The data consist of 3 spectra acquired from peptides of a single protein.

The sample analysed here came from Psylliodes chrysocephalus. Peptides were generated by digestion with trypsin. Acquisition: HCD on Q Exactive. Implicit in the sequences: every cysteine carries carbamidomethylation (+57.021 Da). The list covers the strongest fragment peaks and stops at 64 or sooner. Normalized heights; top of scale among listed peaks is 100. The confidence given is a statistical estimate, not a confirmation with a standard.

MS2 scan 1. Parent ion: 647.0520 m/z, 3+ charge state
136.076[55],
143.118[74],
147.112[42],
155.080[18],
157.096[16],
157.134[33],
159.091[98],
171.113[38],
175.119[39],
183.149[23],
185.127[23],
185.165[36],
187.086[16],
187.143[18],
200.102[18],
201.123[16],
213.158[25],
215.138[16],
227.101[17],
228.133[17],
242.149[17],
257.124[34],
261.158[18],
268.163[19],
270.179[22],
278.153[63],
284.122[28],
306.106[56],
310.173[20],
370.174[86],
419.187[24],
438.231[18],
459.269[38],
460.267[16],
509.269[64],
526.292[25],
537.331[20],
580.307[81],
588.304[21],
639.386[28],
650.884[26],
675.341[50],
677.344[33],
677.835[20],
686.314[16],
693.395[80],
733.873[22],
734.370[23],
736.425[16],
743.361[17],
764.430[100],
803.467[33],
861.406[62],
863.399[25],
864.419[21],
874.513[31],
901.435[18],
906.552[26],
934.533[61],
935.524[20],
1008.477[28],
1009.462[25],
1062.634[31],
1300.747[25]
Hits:
1. GIVGAQIPLGVGIALAAQYK (confidence 99%)
Assignments: 147.112 y1+, 310.173 y2+, 438.231 y3+, 509.269 y4+, 580.307 y5+, 693.395 y6+, 764.430 y7+, 934.533 y9+, 1300.747 y13+, 650.884 y13++, 171.113 b2+, 270.179 b3+, 526.292 b6+, 639.386 b7+, 736.425 b8+, 906.552 b10+, 1062.634 b12+, 143.118 a2+, 228.133 int VGA, 242.149 int GIA, 257.124 int GAQ, 268.163 int PLG, 136.076 imm Y

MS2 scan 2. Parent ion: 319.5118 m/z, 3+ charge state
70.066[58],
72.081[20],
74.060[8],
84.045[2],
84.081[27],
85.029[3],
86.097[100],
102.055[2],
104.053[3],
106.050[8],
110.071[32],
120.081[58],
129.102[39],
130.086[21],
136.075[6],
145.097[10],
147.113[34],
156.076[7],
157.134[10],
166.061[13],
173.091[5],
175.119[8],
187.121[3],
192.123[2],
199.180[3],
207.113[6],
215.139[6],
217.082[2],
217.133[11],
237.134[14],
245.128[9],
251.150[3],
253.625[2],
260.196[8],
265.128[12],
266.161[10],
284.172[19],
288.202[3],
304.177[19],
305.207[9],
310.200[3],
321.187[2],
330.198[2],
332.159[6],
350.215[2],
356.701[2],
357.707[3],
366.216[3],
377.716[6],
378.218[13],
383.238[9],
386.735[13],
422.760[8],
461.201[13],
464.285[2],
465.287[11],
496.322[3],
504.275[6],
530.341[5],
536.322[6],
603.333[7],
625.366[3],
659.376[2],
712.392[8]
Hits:
1. PFSELVHK (confidence 99%)
Assignments: 147.113 y1+, 74.060 y1++, 284.172 y2+, 383.238 y3+, 192.123 y3++, 496.322 y4+, 625.366 y5+, 712.392 y6+, 356.701 y6++, 245.128 b2+, 332.159 b3+, 461.201 b4+, 129.102 y1-H2O+, 130.086 y1-NH3+, 266.161 y2-H2O+, 366.216 y3-NH3+, 304.177 y5-H2O++, 217.133 a2+, 217.082 int SE, 237.134 int VH, 350.215 int LVH, 70.066 imm P, 72.081 imm V, 84.045 imm E-H2O, 84.081 imm K-NH3, 86.097 imm L/I, 102.055 imm E, 110.071 imm H, 120.081 imm F

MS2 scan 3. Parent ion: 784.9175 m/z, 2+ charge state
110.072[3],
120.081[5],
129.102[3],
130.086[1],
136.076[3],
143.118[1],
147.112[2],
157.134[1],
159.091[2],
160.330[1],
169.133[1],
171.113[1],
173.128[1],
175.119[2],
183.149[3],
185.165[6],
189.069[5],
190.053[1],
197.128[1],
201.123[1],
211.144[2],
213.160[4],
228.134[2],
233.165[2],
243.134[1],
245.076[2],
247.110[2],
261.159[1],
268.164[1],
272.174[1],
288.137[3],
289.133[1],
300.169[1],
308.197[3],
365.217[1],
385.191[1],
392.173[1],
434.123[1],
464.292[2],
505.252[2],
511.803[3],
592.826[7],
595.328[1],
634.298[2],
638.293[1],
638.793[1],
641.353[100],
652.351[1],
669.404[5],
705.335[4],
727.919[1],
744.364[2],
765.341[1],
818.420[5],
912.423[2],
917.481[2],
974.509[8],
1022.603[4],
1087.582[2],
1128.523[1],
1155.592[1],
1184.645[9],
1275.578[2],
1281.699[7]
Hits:
1. MGVPPIGVLAELCGR (confidence 99%)
Assignments: 175.119 y1+, 392.173 y3+, 505.252 y4+, 634.298 y5+, 705.335 y6+, 818.420 y7+, 917.481 y8+, 974.509 y9+, 1184.645 y11+, 592.826 y11++, 1281.699 y12+, 641.353 y12++, 189.069 b2+, 288.137 b3+, 385.191 b4+, 595.328 b6+, 652.351 b7+, 143.118 int IG-CO, 169.133 int VP-CO, 171.113 int IG, 183.149 int PI-CO, 185.165 int VL-CO, 197.128 int VP, 211.144 int PI, 213.160 int VL, 243.134 int EL, 268.164 int PIG, 308.197 int PPI, 365.217 int PPIG

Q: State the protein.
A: Pyruvate dehydrogenase E1 component subunit alpha (PSYICH_LOCUS2013, A0A9P0CGI7).

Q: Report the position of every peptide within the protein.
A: MGVPPIGVLAELCGR (126-140), GIVGAQIPLGVGIALAAQYK (164-183), PFSELVHK (381-388).

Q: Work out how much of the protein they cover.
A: The sequence coverage is 43 of 396 residues, equal to 11%.